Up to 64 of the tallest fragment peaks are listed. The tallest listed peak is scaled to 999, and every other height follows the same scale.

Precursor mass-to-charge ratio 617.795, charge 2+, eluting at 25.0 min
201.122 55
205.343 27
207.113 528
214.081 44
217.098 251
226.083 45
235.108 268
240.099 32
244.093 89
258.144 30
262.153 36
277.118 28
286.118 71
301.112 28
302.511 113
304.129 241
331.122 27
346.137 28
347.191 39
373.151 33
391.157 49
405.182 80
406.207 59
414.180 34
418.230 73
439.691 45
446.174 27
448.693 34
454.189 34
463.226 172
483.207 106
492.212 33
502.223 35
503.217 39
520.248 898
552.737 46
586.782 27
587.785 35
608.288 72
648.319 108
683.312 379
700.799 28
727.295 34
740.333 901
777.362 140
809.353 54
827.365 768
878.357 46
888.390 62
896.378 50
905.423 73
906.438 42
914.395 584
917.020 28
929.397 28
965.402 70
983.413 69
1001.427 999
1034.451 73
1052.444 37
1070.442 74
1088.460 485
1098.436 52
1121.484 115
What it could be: {"LSEQETEAAEK": "highly likely"}
Modified residues: none
Explained intensity: 14%
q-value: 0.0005
From protein: Neuronal vesicle trafficking-associated protein 1 (NSG1, P42857)
Location: 173-183
Species: Homo sapiens
Precursor neutral mass: 1233.575 Da
Residues whose order the peaks leave open: T6-E7, A9-E10
Peak identities: 1088.46 b10 | 777.36 y7 | 1121.48 y10 | 648.32 y6 | 1034.45 y9 | 418.23 y4 | 905.42 y8 | 888.39 b8 | 201.12 b2 | 552.74 y10-NH3++ | 347.19 y3 | 258.14 y2-H2O
Probable co-eluting peptide: FSSSSGYGGGSSR/2 at m/z 618.27, with 235.11 b2 | 463.23 y5 | 520.25 y6 | 683.31 y7 | 740.33 y8 | 827.37 y9 | 914.40 y10 | 1001.43 y11

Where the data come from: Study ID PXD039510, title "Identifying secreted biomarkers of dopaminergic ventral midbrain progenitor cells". The origin of the sample is Homo sapiens. Conditions of this sample: method: label-free LC-MS/MS, Q Exactive HF-X. Digestion was done with trypsin. The experiment used HCD for fragmentation.